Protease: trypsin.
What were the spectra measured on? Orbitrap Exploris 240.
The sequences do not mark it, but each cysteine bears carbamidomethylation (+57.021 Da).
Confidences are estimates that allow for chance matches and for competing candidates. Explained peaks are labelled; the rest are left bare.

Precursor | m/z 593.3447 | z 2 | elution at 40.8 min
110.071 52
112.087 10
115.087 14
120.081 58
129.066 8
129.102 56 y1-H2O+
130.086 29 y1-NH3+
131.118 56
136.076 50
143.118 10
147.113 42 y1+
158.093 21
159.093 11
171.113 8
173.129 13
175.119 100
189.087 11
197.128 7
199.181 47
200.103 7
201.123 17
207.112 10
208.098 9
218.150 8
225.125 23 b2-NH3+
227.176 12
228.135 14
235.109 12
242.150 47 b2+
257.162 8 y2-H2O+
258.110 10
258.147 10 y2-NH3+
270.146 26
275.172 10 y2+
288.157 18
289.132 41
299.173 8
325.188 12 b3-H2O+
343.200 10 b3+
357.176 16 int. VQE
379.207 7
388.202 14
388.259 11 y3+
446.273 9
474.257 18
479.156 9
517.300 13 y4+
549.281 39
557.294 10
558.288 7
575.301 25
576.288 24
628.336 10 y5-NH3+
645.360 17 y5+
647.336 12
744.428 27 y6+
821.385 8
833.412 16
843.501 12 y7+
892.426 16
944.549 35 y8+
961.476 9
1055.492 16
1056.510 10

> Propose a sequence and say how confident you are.
LQTVVQELQK
Probability correct: 0.99
Lower-ranked matches: none in contention

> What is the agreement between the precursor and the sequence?
The calculated m/z comes out at 593.3455, for an error of -1.4 ppm.

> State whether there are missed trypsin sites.
Missed cleavages: none.

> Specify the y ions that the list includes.
y1, y2, y3, y4, y5, y6, y7 and y8.